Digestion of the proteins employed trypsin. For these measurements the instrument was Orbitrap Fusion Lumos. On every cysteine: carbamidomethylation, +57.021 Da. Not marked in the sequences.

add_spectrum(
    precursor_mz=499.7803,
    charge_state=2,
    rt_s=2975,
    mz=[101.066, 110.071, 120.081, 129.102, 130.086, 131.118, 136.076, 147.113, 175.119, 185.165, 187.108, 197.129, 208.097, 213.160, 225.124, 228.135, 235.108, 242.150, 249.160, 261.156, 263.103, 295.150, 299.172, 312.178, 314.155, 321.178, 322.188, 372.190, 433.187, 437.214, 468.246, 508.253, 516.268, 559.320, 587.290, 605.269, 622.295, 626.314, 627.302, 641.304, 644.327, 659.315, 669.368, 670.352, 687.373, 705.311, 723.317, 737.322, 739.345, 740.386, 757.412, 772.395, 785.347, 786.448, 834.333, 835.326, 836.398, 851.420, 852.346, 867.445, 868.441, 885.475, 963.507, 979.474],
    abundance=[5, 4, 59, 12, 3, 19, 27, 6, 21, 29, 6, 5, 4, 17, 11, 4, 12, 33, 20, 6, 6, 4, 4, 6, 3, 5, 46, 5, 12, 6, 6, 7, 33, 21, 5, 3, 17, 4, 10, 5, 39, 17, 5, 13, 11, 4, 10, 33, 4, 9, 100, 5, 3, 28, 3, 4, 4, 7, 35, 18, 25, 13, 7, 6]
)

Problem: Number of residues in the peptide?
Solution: The peptide has 8 residues.

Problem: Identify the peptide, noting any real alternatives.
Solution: LQLQGFHR, confident, 99%

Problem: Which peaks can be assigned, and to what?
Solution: 110.071 immonium H; 120.081 immonium F; 175.119 y1; 225.124 b2-NH3; 242.150 b2; 295.150 y2-NH3; 299.172 int(LQG); 312.178 y2; 314.155 y5-NH3++; 516.268 y4; 627.302 y5-NH3; 644.327 y5; 669.368 b6-H2O; 670.352 b6-NH3; 740.386 y6-NH3; 757.412 y6; 868.441 y7-NH3; 885.475 y7

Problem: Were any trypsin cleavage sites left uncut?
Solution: There are none.